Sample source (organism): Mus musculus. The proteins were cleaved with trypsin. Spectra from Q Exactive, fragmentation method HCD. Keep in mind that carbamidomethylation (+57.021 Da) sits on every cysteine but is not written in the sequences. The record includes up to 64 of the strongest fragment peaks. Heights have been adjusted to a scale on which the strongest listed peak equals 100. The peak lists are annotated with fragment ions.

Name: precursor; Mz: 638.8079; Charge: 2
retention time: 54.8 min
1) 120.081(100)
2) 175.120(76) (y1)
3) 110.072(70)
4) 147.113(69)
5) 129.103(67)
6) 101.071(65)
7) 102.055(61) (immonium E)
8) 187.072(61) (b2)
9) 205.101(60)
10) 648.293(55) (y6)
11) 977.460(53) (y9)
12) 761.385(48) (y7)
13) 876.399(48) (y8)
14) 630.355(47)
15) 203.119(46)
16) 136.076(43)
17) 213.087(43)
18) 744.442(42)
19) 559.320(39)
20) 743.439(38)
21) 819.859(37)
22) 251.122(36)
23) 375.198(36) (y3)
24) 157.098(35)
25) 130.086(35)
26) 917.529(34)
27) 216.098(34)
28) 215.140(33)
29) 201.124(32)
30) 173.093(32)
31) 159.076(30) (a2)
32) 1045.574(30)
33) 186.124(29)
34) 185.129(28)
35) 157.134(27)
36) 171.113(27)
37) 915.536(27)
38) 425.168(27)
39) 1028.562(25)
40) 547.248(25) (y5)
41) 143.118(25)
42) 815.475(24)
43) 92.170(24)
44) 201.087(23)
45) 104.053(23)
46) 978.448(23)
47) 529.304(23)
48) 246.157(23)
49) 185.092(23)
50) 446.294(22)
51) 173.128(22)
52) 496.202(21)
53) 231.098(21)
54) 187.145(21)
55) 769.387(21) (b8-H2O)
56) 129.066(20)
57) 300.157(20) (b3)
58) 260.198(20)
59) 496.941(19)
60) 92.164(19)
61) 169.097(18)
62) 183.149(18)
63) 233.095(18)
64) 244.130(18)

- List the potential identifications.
  DALTDLTGDAER - 99%

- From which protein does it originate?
  Diacylglycerol lipase-alpha (Dagla, Q6WQJ1), residues 405 to 416.